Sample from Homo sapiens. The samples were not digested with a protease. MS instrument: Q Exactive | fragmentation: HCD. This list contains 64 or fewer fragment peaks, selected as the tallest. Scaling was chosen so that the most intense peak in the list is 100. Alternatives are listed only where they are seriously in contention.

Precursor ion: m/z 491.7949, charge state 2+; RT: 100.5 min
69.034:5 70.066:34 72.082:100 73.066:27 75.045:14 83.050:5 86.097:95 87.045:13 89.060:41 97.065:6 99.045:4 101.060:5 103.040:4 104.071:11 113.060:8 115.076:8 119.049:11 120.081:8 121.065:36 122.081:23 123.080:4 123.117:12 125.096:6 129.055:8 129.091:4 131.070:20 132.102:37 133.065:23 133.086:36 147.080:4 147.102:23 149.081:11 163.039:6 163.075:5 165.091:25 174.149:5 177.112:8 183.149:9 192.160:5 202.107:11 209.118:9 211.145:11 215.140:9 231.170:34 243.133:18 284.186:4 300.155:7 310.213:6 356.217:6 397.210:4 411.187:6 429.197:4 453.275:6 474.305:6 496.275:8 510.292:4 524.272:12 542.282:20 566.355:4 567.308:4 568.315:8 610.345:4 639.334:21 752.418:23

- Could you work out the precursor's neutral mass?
  Take the m/z, subtract 1.00728, multiply what remains by 2, and you get 981.575 Da.

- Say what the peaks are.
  {"132.10": "y1+", "231.17": "y2+", "243.13": "b2+", "356.22": "b3+", "542.28": "b5+", "639.33": "b6+", "752.42": "b7+", "524.27": "b5-H2O+", "215.14": "a2+", "183.15": "internal PI-CO", "211.15": "internal PI", "300.16": "internal IAD", "310.21": "internal PIV", "397.21": "internal IADP", "429.20": "internal EIAD", "70.07": "immonium P", "72.08": "immonium V", "86.10": "immonium L/I"}

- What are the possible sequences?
  LEIADPIVL
Est. probability: 98%

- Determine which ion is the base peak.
  Identity of m/z 72.082: immonium V - the immonium ion of valine.